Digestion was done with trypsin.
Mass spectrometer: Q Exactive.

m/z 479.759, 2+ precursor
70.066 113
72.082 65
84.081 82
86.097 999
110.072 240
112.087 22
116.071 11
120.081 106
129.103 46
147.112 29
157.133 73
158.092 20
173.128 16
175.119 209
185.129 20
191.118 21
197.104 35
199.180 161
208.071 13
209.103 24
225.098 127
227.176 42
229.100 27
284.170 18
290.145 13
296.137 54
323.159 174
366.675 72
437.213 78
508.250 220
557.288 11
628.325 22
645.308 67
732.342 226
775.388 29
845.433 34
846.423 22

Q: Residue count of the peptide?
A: Number of residues: 8.

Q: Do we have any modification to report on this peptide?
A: No.

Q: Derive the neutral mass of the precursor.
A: 957.503 Da [(m/z − 1.00728) × 2].

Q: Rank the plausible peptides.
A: {"ILSHAFDR": "firm, 99%"}

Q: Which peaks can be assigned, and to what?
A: imm. L/I 86.097; imm. H 110.072; imm. R-NH3 112.087; imm. F 120.081; y1-NH3 158.092; y1 175.119; int SH-CO 197.104; a2 199.180; int HA 209.103; int SH 225.098; b2 227.176; y2 290.145; int SHA 296.137; y5(2+) 323.159; y6(2+) 366.675; y3 437.213; y4 508.250; y5 645.308; y6 732.342; y7 845.433

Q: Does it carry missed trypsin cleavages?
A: Missed sites: 0.

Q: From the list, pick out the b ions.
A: b2.

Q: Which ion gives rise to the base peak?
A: The annotation at m/z 86.097 is imm. L/I, which stands for the immonium ion of leucine or isoleucine.